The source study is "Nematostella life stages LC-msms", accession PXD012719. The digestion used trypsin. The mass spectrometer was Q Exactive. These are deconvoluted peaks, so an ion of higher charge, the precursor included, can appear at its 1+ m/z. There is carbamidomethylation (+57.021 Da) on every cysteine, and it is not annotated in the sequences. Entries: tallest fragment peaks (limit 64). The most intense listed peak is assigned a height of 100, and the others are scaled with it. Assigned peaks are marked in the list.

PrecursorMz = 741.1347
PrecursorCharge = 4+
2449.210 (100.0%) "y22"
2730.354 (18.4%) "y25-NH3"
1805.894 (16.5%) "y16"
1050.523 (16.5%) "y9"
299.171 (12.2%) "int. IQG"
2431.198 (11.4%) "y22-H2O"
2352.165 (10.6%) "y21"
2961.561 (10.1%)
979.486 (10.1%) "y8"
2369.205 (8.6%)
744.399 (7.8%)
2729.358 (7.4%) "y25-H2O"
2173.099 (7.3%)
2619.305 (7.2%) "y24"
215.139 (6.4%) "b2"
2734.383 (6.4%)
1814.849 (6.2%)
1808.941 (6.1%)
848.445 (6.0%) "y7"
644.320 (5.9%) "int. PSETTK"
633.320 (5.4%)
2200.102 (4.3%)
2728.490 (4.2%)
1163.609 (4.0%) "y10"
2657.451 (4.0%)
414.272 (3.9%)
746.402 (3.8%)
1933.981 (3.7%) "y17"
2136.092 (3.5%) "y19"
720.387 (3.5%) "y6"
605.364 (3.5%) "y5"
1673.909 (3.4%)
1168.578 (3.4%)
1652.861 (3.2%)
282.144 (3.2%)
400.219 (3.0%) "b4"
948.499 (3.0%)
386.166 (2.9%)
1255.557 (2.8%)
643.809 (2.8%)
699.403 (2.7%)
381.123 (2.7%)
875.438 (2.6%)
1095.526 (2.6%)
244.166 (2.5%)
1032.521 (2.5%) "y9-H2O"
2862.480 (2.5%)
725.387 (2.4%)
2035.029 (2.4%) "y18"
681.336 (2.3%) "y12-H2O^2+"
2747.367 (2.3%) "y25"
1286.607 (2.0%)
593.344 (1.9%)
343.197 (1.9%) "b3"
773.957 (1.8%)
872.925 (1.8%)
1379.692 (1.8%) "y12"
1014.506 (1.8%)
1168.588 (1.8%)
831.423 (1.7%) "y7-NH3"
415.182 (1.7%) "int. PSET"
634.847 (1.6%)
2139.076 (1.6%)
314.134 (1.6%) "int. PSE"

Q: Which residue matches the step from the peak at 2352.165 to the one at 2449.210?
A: gap=97.045; residue=proline (P); residue mass=97.053

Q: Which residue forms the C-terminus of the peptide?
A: K (lysine).

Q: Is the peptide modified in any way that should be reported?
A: None.

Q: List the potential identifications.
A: TIQGIPSETTKPESLSEIAMQDTQTKK, probability 99%

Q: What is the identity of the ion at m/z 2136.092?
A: That peak, m/z 2136.092, is y19: the last 19 residues (TTKPESLSEIAMQDTQTKK), charge 1+.

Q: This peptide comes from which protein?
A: C2H2-type domain-containing protein (NEMVEDRAFT_v1g201344, A7RS72), residues 1104 to 1130.

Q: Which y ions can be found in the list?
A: y5, y6, y7, y8, y9, y10, y12, y16, y17, y18, y19, y21, y22, y24 and y25.

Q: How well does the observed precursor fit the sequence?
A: The theoretical value, m/z 741.1326, yields a relative error of +2.9 ppm.